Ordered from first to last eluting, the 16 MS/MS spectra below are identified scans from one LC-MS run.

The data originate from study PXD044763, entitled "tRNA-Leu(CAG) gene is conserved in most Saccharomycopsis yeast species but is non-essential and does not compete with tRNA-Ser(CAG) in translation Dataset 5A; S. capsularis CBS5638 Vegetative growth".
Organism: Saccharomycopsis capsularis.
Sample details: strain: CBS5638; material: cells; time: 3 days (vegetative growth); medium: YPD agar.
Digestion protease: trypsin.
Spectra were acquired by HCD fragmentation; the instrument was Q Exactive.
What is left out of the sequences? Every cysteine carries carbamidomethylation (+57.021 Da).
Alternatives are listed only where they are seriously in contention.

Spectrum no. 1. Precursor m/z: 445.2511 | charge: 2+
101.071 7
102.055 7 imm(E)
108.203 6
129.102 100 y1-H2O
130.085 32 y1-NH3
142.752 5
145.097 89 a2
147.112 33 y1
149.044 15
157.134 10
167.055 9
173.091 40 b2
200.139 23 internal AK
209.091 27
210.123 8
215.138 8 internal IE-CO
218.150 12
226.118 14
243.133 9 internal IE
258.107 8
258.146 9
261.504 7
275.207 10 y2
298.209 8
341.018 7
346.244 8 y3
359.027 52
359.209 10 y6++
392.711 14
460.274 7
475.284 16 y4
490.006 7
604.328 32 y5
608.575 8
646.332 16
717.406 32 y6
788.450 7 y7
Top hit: TAIEEAKK
Chance of being right: 99%
Error: -4.5 ppm; Intensity explained: 64%; Precursor neutral mass: 888.488 Da

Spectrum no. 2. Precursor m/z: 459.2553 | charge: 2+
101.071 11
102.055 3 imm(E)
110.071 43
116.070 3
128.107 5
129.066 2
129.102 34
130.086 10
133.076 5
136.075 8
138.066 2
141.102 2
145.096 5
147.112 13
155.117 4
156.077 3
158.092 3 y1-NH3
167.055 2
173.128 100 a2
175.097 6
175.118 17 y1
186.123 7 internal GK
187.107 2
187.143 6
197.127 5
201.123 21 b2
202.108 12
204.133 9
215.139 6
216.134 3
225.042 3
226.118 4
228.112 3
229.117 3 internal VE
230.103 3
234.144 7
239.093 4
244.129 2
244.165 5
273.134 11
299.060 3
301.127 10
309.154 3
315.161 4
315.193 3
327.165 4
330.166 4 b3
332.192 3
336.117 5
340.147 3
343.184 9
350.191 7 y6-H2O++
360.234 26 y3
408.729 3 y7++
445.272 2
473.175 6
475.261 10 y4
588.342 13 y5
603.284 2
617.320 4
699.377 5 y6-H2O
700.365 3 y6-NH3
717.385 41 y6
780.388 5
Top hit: TVEIDGKR
Chance of being right: 99%
Error: -1.9 ppm; Intensity explained: 46%; Precursor neutral mass: 916.496 Da

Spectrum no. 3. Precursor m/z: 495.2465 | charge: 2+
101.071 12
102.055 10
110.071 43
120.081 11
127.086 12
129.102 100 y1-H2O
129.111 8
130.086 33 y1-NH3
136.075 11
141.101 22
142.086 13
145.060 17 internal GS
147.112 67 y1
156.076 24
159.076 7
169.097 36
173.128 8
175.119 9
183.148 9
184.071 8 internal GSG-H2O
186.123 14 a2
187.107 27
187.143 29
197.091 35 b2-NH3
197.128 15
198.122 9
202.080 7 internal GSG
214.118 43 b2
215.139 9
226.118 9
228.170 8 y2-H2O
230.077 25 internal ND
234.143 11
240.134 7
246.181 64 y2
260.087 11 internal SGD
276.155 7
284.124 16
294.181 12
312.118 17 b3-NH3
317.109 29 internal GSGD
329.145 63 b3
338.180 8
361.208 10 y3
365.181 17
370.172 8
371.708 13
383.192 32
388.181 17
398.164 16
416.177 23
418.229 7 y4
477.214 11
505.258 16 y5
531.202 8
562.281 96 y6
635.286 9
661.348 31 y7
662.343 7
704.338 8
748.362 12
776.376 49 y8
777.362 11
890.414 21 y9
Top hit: VNDVGSGDVK
Chance of being right: 99%
Error: -4.1 ppm; Intensity explained: 57%; Precursor neutral mass: 988.478 Da

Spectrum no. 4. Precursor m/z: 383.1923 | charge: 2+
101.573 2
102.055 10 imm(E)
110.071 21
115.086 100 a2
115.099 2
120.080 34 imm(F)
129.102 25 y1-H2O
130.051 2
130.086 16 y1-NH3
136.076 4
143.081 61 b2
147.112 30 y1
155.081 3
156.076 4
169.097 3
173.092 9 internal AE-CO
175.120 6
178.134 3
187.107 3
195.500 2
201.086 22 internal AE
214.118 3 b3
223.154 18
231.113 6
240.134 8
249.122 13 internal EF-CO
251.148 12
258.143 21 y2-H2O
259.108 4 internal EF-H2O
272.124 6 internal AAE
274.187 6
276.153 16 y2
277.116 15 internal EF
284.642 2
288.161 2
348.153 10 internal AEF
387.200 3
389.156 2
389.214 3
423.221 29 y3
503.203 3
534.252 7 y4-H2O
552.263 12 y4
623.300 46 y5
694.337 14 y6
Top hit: AAAEFEK
Chance of being right: 99%
Error: -0.6 ppm; Intensity explained: 81%; Precursor neutral mass: 764.370 Da

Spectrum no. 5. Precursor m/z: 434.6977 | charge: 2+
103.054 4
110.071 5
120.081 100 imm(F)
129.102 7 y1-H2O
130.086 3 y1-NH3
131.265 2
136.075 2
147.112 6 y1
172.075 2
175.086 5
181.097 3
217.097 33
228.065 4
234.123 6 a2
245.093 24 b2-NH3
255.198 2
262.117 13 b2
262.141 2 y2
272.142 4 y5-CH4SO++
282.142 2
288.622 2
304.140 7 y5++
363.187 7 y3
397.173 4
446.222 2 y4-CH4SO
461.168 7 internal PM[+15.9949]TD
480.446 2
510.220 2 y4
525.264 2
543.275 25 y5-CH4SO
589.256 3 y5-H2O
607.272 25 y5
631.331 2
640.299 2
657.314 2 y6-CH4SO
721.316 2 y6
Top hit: FNPM[+15.9949]TDK
Chance of being right: 99%
Error: +1.4 ppm; Intensity explained: 76%; Precursor neutral mass: 867.381 Da

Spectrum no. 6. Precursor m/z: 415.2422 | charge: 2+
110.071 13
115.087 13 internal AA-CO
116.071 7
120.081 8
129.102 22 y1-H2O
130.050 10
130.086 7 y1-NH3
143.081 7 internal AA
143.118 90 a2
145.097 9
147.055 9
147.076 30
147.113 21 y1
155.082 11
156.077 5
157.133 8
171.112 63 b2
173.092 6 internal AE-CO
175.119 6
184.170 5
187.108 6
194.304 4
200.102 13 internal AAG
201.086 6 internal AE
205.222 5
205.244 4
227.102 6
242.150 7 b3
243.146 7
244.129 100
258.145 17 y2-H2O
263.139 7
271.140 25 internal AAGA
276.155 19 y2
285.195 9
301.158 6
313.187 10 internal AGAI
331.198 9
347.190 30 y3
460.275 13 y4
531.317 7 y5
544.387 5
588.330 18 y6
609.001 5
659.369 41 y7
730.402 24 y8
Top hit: VAAGAIAEK
Chance of being right: 99%
Error: -0.8 ppm; Intensity explained: 61%; Precursor neutral mass: 828.470 Da

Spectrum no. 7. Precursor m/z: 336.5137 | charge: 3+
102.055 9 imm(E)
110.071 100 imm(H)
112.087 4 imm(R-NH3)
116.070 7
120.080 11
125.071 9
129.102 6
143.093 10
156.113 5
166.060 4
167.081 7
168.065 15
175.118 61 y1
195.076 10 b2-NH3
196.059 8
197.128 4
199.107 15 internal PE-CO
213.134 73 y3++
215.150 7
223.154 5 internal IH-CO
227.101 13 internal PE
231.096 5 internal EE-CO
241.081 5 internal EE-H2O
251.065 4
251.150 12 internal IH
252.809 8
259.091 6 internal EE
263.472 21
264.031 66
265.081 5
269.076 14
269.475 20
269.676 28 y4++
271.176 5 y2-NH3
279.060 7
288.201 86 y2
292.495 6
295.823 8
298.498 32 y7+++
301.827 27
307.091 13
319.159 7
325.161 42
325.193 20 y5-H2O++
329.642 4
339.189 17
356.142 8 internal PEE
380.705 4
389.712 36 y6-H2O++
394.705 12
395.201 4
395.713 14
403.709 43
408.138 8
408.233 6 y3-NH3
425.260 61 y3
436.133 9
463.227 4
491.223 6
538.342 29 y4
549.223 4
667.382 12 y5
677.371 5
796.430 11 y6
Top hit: NPEEIHLR
Chance of being right: 99%
Error: -0.3 ppm; Intensity explained: 58%; Precursor neutral mass: 1006.519 Da

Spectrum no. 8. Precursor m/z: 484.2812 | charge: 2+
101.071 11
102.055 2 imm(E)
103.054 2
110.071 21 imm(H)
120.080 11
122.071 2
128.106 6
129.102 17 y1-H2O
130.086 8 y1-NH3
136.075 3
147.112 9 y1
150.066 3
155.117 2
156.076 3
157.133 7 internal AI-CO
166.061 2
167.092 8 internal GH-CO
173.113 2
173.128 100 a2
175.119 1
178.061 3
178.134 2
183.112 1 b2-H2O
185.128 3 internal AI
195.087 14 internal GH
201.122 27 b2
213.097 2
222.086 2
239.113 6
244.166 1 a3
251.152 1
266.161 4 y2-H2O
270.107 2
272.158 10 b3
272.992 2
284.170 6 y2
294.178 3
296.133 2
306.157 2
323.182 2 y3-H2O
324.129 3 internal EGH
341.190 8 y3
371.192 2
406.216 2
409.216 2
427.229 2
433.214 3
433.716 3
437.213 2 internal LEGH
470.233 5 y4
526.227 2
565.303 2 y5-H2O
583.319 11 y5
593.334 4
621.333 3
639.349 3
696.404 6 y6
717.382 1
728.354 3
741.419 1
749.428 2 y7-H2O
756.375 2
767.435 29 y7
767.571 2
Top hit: TVAILEGHK
Chance of being right: 99%
Error: -2.0 ppm; Intensity explained: 74%; Precursor neutral mass: 966.548 Da

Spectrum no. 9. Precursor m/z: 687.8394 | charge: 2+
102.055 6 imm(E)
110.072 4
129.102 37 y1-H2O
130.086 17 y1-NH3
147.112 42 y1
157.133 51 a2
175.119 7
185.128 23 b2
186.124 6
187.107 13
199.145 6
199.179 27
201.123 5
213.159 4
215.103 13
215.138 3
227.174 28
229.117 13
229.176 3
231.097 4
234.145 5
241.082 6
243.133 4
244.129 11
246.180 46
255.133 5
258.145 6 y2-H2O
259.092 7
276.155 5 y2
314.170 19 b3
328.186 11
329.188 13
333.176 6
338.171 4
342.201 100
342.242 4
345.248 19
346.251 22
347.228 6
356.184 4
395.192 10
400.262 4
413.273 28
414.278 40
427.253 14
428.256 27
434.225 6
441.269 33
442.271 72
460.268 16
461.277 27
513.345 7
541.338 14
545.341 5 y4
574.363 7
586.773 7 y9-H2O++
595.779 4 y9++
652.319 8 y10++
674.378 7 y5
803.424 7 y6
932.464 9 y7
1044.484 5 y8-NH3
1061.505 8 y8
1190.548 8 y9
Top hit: ALEEEEERLEK
Chance of being right: 99%
Error: -2.3 ppm; Intensity explained: 28%; Precursor neutral mass: 1373.664 Da

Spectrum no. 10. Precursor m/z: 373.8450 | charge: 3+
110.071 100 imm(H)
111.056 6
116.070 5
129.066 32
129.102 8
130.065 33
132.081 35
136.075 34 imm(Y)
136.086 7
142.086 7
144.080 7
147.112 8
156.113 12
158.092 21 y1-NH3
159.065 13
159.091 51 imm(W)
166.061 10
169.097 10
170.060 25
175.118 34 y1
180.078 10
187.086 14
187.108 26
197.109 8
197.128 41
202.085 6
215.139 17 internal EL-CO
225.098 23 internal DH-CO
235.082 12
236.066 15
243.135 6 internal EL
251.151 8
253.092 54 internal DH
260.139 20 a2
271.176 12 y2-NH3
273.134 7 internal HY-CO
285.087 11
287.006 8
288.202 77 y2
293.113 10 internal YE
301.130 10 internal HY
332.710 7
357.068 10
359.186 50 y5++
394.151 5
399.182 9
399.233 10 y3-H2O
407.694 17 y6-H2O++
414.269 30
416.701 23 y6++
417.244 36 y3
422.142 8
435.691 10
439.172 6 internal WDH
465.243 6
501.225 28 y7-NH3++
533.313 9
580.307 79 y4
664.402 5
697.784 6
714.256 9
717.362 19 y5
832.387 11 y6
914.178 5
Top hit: TWDHYELR
Chance of being right: 99%
Error: -1.2 ppm; Intensity explained: 60%; Precursor neutral mass: 1118.513 Da

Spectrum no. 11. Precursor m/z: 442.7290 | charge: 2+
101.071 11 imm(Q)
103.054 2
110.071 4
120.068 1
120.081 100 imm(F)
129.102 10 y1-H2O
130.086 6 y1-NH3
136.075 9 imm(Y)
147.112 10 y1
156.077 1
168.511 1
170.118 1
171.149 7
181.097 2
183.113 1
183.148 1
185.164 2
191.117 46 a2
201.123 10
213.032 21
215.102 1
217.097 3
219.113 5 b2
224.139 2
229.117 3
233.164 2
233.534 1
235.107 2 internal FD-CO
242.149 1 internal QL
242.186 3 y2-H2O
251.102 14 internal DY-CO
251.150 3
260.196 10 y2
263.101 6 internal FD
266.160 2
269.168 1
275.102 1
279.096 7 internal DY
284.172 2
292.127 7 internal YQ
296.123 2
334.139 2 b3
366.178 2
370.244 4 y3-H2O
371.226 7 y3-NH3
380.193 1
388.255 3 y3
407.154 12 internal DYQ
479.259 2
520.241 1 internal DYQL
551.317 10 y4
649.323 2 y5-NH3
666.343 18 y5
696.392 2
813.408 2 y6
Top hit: AFDYQLK
Chance of being right: 99%
Error: -0.6 ppm; Intensity explained: 78%; Precursor neutral mass: 883.443 Da

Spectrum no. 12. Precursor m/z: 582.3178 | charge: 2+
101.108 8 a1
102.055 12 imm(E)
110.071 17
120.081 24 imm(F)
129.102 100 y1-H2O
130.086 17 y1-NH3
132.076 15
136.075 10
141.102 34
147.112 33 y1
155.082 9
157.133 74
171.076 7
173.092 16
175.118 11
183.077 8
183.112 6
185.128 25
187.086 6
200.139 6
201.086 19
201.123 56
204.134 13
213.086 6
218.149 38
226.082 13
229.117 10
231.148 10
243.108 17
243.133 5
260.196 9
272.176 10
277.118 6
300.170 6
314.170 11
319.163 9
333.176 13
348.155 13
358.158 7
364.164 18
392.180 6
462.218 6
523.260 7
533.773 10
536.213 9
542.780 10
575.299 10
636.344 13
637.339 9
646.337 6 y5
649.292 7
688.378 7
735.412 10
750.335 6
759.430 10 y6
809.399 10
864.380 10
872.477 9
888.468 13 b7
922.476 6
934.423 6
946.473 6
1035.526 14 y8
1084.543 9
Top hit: KFEIEQLEK
Chance of being right: 90%
Error: -2.0 ppm; Intensity explained: 25%; Precursor neutral mass: 1162.621 Da

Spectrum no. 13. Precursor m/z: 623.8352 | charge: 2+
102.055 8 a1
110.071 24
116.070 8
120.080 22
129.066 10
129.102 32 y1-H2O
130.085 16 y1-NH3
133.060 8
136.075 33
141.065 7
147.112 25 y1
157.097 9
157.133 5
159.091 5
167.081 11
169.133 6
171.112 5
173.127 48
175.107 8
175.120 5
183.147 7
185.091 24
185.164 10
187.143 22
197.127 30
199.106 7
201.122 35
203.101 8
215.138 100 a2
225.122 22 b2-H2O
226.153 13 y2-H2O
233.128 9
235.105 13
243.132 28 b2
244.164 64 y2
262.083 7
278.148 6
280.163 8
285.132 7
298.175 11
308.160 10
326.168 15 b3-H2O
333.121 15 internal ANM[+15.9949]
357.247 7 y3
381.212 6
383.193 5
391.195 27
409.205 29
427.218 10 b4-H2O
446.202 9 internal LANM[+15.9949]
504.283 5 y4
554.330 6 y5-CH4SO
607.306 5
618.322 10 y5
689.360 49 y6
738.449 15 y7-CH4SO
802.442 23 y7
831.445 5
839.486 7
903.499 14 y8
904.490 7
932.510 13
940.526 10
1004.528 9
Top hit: ELTTLANM[+15.9949]LPK
Chance of being right: 99%
Error: -6.4 ppm; Intensity explained: 47%; Precursor neutral mass: 1245.656 Da

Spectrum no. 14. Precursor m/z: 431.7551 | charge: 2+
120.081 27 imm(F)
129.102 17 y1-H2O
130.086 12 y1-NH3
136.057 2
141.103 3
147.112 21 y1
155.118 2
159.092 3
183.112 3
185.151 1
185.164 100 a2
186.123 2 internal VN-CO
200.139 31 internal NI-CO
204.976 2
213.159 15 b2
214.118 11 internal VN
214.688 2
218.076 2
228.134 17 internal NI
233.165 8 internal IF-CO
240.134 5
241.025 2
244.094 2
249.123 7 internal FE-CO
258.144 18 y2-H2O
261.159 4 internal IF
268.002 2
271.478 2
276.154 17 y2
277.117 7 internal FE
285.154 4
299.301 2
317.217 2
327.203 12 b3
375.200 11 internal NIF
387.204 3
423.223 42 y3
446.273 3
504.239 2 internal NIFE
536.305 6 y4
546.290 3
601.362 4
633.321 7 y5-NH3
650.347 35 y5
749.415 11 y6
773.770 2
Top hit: LVNIFEK
Chance of being right: 99%
Error: -0.4 ppm; Intensity explained: 89%; Precursor neutral mass: 861.496 Da

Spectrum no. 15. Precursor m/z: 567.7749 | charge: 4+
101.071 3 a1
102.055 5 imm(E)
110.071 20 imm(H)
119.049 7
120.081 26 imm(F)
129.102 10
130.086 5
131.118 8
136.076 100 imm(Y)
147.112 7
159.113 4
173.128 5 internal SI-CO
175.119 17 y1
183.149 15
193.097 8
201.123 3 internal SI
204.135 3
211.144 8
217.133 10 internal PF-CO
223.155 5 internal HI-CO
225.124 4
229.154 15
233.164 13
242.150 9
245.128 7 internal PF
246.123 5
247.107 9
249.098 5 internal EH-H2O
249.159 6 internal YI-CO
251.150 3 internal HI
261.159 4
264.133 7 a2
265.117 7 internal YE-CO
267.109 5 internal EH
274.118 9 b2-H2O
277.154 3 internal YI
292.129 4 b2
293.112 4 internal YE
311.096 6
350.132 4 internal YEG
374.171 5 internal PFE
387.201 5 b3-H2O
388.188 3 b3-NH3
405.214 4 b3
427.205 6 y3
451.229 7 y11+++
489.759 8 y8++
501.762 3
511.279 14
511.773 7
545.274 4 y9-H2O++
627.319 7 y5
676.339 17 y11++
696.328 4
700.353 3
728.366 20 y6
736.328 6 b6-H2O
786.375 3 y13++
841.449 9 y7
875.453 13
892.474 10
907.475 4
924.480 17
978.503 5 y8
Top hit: QYIYEGYPFEHITSIHDR
Chance of being right: 99%
Error: +2.5 ppm; Intensity explained: 63%; Precursor neutral mass: 2267.070 Da

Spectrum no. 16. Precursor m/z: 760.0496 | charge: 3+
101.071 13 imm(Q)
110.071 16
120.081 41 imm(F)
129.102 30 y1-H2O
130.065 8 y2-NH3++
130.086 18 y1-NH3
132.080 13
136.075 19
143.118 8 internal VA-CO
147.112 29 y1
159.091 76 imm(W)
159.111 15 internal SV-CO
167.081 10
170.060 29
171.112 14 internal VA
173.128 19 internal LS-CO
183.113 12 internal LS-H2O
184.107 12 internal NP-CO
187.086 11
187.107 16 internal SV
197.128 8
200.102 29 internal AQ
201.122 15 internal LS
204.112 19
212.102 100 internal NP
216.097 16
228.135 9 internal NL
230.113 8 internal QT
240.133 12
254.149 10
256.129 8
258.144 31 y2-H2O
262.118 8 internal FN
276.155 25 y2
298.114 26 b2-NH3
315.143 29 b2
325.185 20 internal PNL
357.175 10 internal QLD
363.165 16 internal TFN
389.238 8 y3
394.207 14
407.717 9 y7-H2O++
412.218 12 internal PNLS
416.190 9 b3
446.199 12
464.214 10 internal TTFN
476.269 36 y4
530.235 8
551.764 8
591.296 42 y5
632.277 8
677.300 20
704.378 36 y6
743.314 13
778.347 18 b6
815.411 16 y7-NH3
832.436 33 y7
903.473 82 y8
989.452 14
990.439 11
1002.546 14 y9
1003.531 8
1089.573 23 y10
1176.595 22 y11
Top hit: WQTTFNPNLSSVAQLDSIEK
Chance of being right: 99%
Error: -0.3 ppm; Intensity explained: 78%; Precursor neutral mass: 2277.127 Da